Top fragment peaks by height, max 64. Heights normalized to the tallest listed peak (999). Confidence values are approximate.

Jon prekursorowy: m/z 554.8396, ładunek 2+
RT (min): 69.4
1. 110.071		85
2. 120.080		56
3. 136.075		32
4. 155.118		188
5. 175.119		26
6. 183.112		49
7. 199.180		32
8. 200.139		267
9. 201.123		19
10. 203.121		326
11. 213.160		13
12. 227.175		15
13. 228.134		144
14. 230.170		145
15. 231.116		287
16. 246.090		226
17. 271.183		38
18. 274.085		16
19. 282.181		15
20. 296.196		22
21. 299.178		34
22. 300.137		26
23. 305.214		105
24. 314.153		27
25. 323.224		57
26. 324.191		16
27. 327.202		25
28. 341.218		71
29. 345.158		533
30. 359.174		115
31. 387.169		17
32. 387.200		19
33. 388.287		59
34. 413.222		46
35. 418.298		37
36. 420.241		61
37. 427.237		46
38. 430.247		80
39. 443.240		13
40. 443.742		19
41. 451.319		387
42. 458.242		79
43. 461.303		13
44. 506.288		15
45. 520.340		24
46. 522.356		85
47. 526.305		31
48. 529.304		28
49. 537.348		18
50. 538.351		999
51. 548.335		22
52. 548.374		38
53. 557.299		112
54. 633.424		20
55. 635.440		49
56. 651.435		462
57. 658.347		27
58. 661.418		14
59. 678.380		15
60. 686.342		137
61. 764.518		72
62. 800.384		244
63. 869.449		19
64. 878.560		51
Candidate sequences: {"VMNLISK[TMTpro]": "98%"}
Mods: a TMTpro tag on K7; Calculated mass: 1107.6647 Da; Precursor error: -0.0 ppm; Matched intensity: 68%; Bond coverage: 5 of 6; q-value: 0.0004; Source protein: Hsc70-interacting protein (St13, Q99L47); Position in protein: 356-362; Species: Mus musculus
Labelled peaks: 183.112: internal IS-H2O, 199.180: internal LI-CO, 200.139: internal NL-CO, 201.123: internal IS, 203.121: a2, 227.175: internal LI, 228.134: internal NL, 231.116: b2, 246.090: internal MN, 305.214: intact tag, 341.218: internal NLI, 345.158: b3, 359.174: internal MNL, 430.247: a4, 451.319: y1, 458.242: b4, 520.340: y2-H2O, 538.351: y2, 633.424: y3-H2O, 651.435: y3, 764.518: y4, 878.560: y5

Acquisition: The biological material was derived from Mus musculus. Experimental condition: material: chondrocytes; extract: total protein (unenriched); fraction: 02. The peptides result from digestion with trypsin. The mass spectrometer was Orbitrap Fusion Lumos.